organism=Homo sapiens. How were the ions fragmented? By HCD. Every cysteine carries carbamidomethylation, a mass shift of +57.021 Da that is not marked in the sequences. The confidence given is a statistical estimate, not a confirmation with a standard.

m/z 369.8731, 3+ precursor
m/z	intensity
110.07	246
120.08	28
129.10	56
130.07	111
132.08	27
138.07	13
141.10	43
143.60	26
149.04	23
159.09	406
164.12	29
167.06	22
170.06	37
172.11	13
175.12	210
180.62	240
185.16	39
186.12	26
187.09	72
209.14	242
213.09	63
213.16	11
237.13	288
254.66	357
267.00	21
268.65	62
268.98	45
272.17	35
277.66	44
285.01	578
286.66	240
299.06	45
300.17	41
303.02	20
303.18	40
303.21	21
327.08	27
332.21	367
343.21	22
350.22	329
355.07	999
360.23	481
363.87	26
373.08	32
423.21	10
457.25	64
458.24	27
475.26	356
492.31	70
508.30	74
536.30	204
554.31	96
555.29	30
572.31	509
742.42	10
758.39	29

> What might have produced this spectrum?
HVIWPDGKR - 99%

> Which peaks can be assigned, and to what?
immonium H = 110.07, y2-NH3²⁺ = 143.60, immonium W = 159.09, y3-NH3²⁺ = 172.11, y1 = 175.12, y3²⁺ = 180.62, VI-CO internal = 185.16, GK internal = 186.12, a2 = 209.14, PD internal = 213.09, VI internal = 213.16, b2 = 237.13, b4²⁺ = 268.65, IW-CO internal = 272.17, y5-H2O²⁺ = 277.66, y5²⁺ = 286.66, IW internal = 300.17, y2 = 303.21, b3-H2O = 332.21, y3-NH3 = 343.21, b3 = 350.22, y3 = 360.23, precursor-H2O³⁺ = 363.87, y4-H2O = 457.25, y4-NH3 = 458.24, y4 = 475.26, a4 = 508.30, b4 = 536.30, y5-H2O = 554.31, y5-NH3 = 555.29, y5 = 572.31, y6 = 758.39

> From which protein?
S-adenosylhomocysteine hydrolase-like protein 1 (AHCYL1, O43865), residues 425 to 433; the same sequence is also encoded elsewhere (other genes: 1).

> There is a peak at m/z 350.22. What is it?
m/z: 350.22 | Ion: b3 | Description: the first 3 residues (HVI), charge 1+

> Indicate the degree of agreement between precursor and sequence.
The computed m/z is 369.8734; the error is therefore -0.9 ppm.